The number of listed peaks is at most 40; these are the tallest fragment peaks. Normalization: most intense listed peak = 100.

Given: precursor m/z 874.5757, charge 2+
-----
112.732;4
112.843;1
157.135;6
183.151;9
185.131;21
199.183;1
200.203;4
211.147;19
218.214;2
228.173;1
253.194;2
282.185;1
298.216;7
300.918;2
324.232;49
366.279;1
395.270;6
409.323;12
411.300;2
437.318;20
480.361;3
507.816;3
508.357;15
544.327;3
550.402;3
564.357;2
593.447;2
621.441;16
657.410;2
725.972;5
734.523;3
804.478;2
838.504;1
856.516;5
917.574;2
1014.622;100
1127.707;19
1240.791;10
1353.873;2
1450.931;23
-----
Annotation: y9+ (1014.622), internal IIP (324.232), y13+ (1450.931), b2+ (185.131), internal IIPL (437.318), internal IP (211.147), y10+ (1127.707), b6+ (621.441), b5+ (508.357), y11+ (1240.791), internal IP-CO (183.151), b3+ (298.216), a2+ (157.135), b4+ (395.270), y13++ (725.972), y5+ (544.327), b7+ (734.523), y9++ (507.816), a5+ (480.361), y7+ (804.478), y6+ (657.410), y12+ (1353.873), y8+ (917.574), y10++ (564.357), a6+ (593.447)
Top candidate: AIIPLLIPLFIGALQR - very high
PTMs: none
Molecular formula: C86H146N20O18
Calculated monoisotopic mass: 1747.1124 Da
Share of listed intensity explained: 89%
Bonds covered: 10 of 15
Measured neutral mass: 1747.137 Da
Order taken from the database: A1-I2, G12-R16

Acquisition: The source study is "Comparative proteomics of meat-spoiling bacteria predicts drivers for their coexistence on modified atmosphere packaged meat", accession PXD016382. Conditions of this sample: material: bacterial cells; medium: meat simulation medium; time: exponential growth phase. Proteins were digested with trypsin. Fragmentation: HCD; instrument: Q Exactive HF-X.